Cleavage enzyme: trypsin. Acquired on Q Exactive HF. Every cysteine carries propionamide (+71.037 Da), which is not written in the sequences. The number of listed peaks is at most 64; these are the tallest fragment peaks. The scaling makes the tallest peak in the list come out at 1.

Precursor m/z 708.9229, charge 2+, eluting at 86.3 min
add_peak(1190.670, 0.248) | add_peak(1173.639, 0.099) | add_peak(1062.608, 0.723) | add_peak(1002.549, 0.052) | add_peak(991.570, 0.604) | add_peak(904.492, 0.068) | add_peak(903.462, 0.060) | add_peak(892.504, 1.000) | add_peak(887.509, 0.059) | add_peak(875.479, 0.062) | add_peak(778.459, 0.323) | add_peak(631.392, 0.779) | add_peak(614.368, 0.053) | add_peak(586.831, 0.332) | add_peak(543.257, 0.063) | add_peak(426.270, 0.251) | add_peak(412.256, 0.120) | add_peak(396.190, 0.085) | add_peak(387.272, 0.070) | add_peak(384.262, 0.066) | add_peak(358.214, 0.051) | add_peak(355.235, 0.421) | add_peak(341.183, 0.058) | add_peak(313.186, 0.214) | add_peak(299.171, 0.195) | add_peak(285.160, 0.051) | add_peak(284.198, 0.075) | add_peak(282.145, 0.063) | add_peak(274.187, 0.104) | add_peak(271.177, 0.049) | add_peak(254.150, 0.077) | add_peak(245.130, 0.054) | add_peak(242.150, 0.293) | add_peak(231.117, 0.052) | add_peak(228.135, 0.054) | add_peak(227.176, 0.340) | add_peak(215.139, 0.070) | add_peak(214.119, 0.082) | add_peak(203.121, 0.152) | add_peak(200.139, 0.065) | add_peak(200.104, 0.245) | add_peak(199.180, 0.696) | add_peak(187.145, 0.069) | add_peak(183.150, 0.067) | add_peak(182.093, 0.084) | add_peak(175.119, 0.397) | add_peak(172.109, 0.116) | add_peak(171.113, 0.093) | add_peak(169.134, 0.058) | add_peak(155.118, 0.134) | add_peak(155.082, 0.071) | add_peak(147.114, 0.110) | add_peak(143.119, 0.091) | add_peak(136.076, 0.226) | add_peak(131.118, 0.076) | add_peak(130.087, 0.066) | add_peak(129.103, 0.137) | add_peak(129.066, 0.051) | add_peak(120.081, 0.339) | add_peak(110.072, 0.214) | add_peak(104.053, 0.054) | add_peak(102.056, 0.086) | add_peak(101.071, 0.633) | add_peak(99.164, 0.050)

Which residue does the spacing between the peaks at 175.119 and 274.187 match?
Delta = 99.068; match: valine (V) (residue mass 99.068).

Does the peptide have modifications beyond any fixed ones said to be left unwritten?
None to report.

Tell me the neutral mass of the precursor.
Taking the proton mass 1.00728 off the m/z and then multiplying by 2 gives 1415.831 Da.

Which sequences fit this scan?
  ILQAVNFPFLVR: 0.99

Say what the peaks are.
- 101.071: imm. Q
- 120.081: imm. F
- 143.119: internal AV-CO
- 171.113: internal AV
- 172.109: internal QA-CO
- 175.119: y1
- 199.180: a2
- 200.104: internal QA
- 214.119: internal VN
- 227.176: b2
- 242.150: internal LQ
- 245.130: internal FP
- 274.187: y2
- 299.171: internal QAV
- 313.186: internal LQA
- 355.235: b3
- 358.214: internal PFL
- 387.272: y3
- 412.256: internal LQAV
- 426.270: b4
- 614.368: y5-NH3
- 631.392: y5
- 778.459: y6
- 875.479: y7-NH3
- 892.504: y7
- 991.570: y8
- 1062.608: y9
- 1173.639: y10-NH3
- 1190.670: y10

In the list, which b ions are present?
b2, b3 and b4.